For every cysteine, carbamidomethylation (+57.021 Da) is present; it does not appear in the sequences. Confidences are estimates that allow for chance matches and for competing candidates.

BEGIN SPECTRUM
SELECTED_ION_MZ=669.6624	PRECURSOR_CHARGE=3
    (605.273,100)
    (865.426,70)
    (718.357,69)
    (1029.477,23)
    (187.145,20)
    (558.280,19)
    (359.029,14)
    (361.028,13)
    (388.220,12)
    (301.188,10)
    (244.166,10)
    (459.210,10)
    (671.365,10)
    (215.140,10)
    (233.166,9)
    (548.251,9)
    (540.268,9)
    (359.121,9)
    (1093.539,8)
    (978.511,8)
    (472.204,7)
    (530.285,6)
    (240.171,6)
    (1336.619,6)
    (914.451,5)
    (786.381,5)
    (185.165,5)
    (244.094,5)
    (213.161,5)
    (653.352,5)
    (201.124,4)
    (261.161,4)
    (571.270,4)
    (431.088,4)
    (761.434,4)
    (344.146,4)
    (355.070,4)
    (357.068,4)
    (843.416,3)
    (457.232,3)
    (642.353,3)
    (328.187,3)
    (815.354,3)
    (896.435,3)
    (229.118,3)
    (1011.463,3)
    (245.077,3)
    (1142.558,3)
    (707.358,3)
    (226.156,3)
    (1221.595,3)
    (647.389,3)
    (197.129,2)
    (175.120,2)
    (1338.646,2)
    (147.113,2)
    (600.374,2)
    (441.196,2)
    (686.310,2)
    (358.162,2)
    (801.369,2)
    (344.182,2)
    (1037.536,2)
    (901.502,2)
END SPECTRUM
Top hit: TLEDVIDGADIFLGCSGPK
Conf.: almost certain
Other candidates: none
Calculated monoisotopic mass: 2005.9667 Da
Error: -0.6 ppm
Explained intensity: 85%
Bond coverage: 17 of 18
Explained peaks: 605.273 (y_6), 865.426 (y_8), 718.357 (y_7), 1029.477 (b_10), 187.145 (a_2), 558.280 (b_5), 388.220 (y_4), 301.188 (y_3), 244.166 (y_2), 459.210 (b_4), 671.365 (b_6), 215.140 (b_2), 233.166 (int(IF-CO)), 548.251 (y_5), 540.268 (b_5-H2O), 359.121 (int(DGAD)), 1093.539 (y_10), 978.511 (y_9), 530.285 (a_5), 1336.619 (y_13), 914.451 (b_9), 185.165 (int(VI-CO)), 244.094 (int(DGA)), 213.161 (int(VI)), 653.352 (b_6-H2O), 201.124 (int(ID-CO)), 261.161 (int(IF)), 344.146 (int(EDV)), 843.416 (b_8), 457.232 (int(LEDV)), 328.187 (int(DVI)), 896.435 (b_9-H2O), 229.118 (int(ID)), 1011.463 (b_10-H2O), 245.077 (int(ED)), 1142.558 (b_11), 226.156 (y_2-H2O), 1221.595 (y_12), 197.129 (b_2-H2O), 147.113 (y_1), 441.196 (b_4-H2O), 358.162 (int(LED)), 344.182 (b_3)

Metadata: Material from Enterobacter cloacae was analysed. Digested with trypsin. Mass spectrometer: Q Exactive Plus. Processing: isotope clusters collapsed and converted to charge 1; other peaks left as measured.